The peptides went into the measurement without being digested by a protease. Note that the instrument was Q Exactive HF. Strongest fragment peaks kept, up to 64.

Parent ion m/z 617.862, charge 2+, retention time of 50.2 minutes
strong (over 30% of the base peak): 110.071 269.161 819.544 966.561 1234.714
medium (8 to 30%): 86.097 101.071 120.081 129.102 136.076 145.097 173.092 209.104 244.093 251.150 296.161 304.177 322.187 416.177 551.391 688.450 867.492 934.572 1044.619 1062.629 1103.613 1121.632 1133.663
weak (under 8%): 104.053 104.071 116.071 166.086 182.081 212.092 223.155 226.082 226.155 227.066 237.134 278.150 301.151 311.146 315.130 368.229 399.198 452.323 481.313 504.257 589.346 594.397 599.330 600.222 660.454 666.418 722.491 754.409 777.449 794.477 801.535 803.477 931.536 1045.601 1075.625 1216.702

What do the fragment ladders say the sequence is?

From precursor m/z 617.862 and charge 2+, the neutral mass comes to 1233.709 Da.

y ions read from the C-terminal end; the starting point is water plus a proton (19.018):
y2 269.161: +250.143 = a gap (could be H + L/I, in either order)
y3 368.229: +99.068 = V
y4 481.313: +113.084 = L/I
y5 594.397: +113.084 = L/I
y6 722.491: +128.094 = K
y7 819.544: +97.053 = P
y8 934.572: +115.028 = D
y9 1062.629: +128.057 = Q
y10 1133.663: +71.034 = A
End of the y ladder to MH+: 101.05 = T

b ladder from the N-terminus, baseline proton = 1.007:
b2 173.092: +172.085 = a gap (could be A + T, in either order)
b3 301.151: +128.059 = Q
b4 416.177: +115.026 = D
b(n) 754.409: +338.232 = a gap (residues unknown)
b(n) 867.492: +113.083 = L/I
b(n) 966.561: +99.069 = V
b(n) 1103.613: +137.052 = H
Last b ion to whole peptide (MH+, less water): 113.09 = L/I

Result: TAQDPKLLVHL, 1233.708 Da (calculated). Caveat: nothing in these steps tells L from I.

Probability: 99%
What each peak is:
mz,ion
86.097,L/I immonium
101.071,Q immonium
110.071,H immonium
145.097,a2
173.092,b2
226.155,int PK
237.134,int VH
244.093,int QD
251.150,y2-18
269.161,y2
301.151,b3
315.130,int AQD
368.229,y3
416.177,b4
452.323,int PKLL
481.313,y4
551.391,int PKLLV
594.397,y5
688.450,int PKLLVH
722.491,y6
754.409,b7
819.544,y7
867.492,b8
934.572,y8
966.561,b9
1044.619,y9-18
1045.601,y9-17
1062.629,y9
1075.625,a10
1103.613,b10
1133.663,y10
1234.714,p